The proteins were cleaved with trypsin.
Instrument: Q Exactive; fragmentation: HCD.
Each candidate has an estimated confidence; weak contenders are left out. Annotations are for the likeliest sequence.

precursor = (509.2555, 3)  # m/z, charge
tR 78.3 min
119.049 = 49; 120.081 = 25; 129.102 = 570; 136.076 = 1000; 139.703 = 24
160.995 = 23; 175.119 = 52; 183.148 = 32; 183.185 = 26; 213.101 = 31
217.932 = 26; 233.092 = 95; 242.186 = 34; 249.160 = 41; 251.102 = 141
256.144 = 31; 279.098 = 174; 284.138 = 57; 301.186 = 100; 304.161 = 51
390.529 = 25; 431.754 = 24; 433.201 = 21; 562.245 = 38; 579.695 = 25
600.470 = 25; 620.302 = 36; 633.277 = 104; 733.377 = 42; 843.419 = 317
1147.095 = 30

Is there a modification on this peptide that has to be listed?
Negative.

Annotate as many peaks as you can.
y(1)+ 175.119, y(2)+ 304.161, y(3)+ 433.201, y(4)+ 562.245, y(5)+ 633.277, y(7)+ 843.419, b(2)+ 279.098, a(2)+ 251.102, int LK 242.186, Imm-Y 136.076

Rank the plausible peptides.
- YDYLKPIAEEER 99%

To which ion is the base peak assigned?
The ion Imm-Y gives the peak at m/z 136.076; it corresponds to the immonium ion of tyrosine.

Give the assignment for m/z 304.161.
The peak at m/z 304.161 is assigned to y(2)+, which represents the last 2 residues (ER), charge 1+.